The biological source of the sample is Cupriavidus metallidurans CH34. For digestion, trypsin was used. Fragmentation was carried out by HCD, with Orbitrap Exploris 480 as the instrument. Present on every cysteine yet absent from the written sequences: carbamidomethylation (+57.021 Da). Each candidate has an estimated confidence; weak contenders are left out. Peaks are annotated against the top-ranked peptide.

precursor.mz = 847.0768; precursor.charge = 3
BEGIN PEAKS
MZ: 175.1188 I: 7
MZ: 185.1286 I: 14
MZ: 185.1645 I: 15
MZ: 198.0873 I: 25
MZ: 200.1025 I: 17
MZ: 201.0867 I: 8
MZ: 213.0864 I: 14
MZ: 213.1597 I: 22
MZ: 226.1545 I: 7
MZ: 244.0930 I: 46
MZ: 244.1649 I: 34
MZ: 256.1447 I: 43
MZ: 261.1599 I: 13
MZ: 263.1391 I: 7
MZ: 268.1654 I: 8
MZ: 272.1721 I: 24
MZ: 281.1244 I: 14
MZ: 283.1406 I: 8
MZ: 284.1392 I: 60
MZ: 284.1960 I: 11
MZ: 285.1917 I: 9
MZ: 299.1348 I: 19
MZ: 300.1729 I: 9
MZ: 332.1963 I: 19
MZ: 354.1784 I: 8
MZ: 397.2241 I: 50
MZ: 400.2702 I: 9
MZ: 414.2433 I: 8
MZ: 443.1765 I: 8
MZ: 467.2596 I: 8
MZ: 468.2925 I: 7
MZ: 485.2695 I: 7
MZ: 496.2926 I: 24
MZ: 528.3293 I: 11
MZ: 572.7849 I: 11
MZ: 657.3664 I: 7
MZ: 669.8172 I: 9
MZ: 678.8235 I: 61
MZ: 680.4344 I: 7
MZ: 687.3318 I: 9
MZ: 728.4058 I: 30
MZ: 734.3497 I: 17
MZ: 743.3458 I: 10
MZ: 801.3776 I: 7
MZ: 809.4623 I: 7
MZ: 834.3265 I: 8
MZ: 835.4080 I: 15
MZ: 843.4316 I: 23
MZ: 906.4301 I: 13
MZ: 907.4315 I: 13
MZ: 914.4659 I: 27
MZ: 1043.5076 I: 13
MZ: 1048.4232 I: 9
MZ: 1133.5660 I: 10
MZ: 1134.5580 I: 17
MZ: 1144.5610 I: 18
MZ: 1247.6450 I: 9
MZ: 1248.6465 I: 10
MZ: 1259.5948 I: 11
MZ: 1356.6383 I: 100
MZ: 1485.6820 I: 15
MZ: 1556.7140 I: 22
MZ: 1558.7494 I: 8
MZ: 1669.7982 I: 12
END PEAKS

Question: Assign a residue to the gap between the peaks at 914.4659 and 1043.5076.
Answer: Delta = 129.0417; match: glutamate (E) (residue mass 129.0426).

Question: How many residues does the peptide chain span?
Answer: It has 23 residues.

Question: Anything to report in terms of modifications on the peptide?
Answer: None to report.

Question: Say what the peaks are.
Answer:
* 175.1188 = y1 +R
* 272.1721 = y2 +P
* 400.2702 = y3 +K
* 528.3293 = y4 +Q
* 657.3664 = y5 +E
* 728.4058 = y6 +A
* 843.4316 = y7 +D
* 914.4659 = y8 +A
* 1043.5076 = y9 +E
* 1144.5610 = y10 +T
* 572.7849 = y10++
* 1259.5948 = y11 +D
* 1356.6383 = y12 +P
* 678.8235 = y12++
* 1485.6820 = y13 +E
* 743.3458 = y13++
* 1556.7140 = y14 +A
* 1669.7982 = y15 +L
* 835.4080 = y15++
* 244.0930 = b3 +EGG
* 669.8172 = y12-H2O++
* 185.1286 = internal-LA
* 185.1645 = internal-LV-CO
* 201.0867 = internal-AE
* 213.0864 = internal-PD
* 213.1597 = internal-LV
* 226.1545 = internal-KP
* 256.1447 = internal-PW-CO
* 284.1392 = internal-PW
* 284.1960 = internal-VLA
* 300.1729 = internal-WL
* 397.2241 = internal-PWL
* 443.1765 = internal-EPDT
* 496.2926 = internal-PWLV

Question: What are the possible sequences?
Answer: EGGMPWLVLAEPDTEADAEQKPR
Estimated probability: 0.99
Other candidates: none

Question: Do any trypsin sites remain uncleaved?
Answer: The peptide contains none.